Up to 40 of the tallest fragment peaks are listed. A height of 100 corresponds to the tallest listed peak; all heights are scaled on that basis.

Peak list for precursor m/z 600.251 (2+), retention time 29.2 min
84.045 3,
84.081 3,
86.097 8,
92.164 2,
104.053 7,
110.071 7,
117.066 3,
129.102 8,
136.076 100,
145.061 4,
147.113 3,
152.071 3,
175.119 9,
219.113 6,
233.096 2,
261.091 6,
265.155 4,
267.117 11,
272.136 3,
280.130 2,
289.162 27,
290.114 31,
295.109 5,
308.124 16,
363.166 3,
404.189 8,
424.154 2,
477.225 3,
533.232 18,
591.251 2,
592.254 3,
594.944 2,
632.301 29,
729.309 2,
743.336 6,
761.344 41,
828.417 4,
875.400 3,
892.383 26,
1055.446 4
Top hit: GSYMEVEDNR
Estimated confidence: 99%
Could also be: none
Chemical formula: C48H74N14O20S
Intensity explained: 85%
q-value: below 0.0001
Organism: Mus musculus
Observed mass: 1198.487 Da
Stretches of unproven order: G1-S2
Explained peaks: 84.05 E-H2O immonium; 104.05 M immonium; 117.07 a2; 136.08 Y immonium; 145.06 b2; 175.12 y1; 233.10 int ME-CO; 261.09 int ME; 267.12 int YM-CO; 272.14 y2-NH3; 280.13 a3; 289.16 y2; 290.11 b3-H2O; 295.11 int YM; 308.12 b3; 404.19 y3; 424.15 int YME; 533.23 y4; 591.25 prec-H2O++; 632.30 y5; 743.34 y6-H2O; 761.34 y6; 892.38 y7; 1055.45 y8

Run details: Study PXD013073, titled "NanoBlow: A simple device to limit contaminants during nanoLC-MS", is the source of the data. The sample was sourced from Mus musculus. Whole mouse brain lysed in SDC, reduced/alkylated, trypsin digested, HLB-SPE cleanup; Easy-nLC 1000 with 7 cm C18-AQ column, 12 or 120 min gradients, Q Exactive positive mode, top-15 DDA HCD. Sample details: material: brain tryptic digest; dose: 100 ng peptide injected. The digest was prepared with trypsin. Mass spectrometer Q Exactive, fragmentation HCD.